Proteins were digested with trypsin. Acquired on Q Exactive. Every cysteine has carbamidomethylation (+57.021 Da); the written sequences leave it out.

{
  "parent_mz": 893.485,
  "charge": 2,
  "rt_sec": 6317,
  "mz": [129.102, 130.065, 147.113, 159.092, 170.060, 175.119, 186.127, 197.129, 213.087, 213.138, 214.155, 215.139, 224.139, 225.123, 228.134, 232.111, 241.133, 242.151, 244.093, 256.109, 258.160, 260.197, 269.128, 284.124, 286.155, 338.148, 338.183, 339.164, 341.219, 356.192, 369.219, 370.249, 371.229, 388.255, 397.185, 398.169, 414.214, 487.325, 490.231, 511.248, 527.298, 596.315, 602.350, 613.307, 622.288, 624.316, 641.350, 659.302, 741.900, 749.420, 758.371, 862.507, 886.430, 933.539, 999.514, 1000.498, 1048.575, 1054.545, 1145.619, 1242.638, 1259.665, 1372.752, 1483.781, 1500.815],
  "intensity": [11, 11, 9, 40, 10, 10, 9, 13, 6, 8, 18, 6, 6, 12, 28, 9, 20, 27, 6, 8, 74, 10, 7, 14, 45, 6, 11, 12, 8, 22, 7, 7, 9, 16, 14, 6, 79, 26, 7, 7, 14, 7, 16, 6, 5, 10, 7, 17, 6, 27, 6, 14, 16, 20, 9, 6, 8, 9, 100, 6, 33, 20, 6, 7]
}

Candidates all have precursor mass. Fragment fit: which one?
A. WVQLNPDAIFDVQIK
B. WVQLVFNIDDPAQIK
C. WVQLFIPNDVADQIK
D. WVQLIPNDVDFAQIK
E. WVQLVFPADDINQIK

The answer is A, WVQLNPDAIFDVQIK. Looking at matched b and y ions, we get 16 for A, 9 for B, 10 for C, 9 for D and 9 for E.

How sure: high, 90%
Peak identities:
  1145.619 y10
  414.214 b3
  258.160 a2
  286.155 b2
  159.092 immonium W
  1259.665 y11
  228.134 VQ internal
  749.420 y6
  242.151 QL internal
  487.325 y4
  356.192 QLN internal
  933.539 y8
  1372.752 y12
  214.155 QL-CO internal
  659.302 PDAIFD internal
  388.255 y3
  602.350 y5
  862.507 y7
  527.298 b4
  397.185 b3-NH3
  284.124 PDA internal
  129.102 y1-H2O
  624.316 b5-NH3
  260.197 y2
  371.229 y3-NH3
  147.113 y1
  1048.575 y9
  341.219 VQL internal
  1500.815 y13
  490.231 FDVQ internal
  398.169 NPDA internal
  1242.638 y11-NH3
  213.087 PD internal
  1483.781 y13-NH3
  741.900 y13-H2O²⁺